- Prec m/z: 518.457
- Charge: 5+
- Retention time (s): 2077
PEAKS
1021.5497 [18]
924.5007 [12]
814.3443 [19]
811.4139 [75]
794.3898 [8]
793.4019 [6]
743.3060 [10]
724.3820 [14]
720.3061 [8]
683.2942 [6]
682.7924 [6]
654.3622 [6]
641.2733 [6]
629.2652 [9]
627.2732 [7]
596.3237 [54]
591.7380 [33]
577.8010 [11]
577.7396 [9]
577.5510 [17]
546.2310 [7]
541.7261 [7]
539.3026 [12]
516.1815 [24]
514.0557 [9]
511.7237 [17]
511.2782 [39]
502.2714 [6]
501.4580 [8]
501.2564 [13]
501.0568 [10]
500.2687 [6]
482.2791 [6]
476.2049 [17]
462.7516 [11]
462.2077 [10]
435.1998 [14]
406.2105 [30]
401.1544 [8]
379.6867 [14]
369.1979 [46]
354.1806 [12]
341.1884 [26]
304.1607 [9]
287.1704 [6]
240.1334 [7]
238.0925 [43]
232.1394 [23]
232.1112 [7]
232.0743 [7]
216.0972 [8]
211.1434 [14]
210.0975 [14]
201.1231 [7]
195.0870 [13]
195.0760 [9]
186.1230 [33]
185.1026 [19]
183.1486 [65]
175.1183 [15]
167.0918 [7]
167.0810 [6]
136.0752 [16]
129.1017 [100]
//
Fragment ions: 136.08 (imm. Y), 167.09 (HG-CO internal), 175.12 (y1), 183.15 (PI-CO internal), 185.10 (y3^2), 186.12 (GK internal), 195.09 (HG internal), 201.12 (VT internal), 210.10 (a2), 211.14 (PI internal), 216.10 (SQ internal), 232.07 (AC[Carbamidomethyl] internal), 232.14 (y2), 238.09 (b2), 287.17 (TGK internal), 341.19 (y10^3), 354.18 (y7-NH3^2), 369.20 (y3), 401.15 (b3), 406.21 (y8^2), 462.75 (y9^2), 476.20 (b8^2), 482.28 (y4), 502.27 (y10-H2O^2), 511.28 (y10^2), 511.72 (b9^2), 516.18 (b4), 539.30 (y5), 591.74 (b10^2), 596.32 (y6), 629.27 (b5), 641.27 (b11^2), 654.36 (y13^2), 682.79 (b12-H2O^2), 683.29 (b12-H2O^2 M+1), 720.31 (b13^2), 724.38 (y7), 743.31 (b6), 793.40 (y8-H2O), 794.39 (y8-NH3), 811.41 (y8), 814.34 (b7), 924.50 (y9), 1021.55 (y10)
Proposed peptides:
* [Carbamyl]-GHYDINAHAC[Carbamidomethyl]VTGKPISQGGIHGR 0.99
Intensity explained: 75%; Bond coverage: 21 of 23; Observed mass: 2587.249 Da

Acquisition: This one is from Homo sapiens. Conditions of this sample: clinical group: histologically normal; time: fetal; material: liver; extract: basic reversed-phase peptide fractionation; method: basic reversed-phase fractionation, LTQ Orbitrap Elite; fraction: 03. Fragmentation technique: HCD.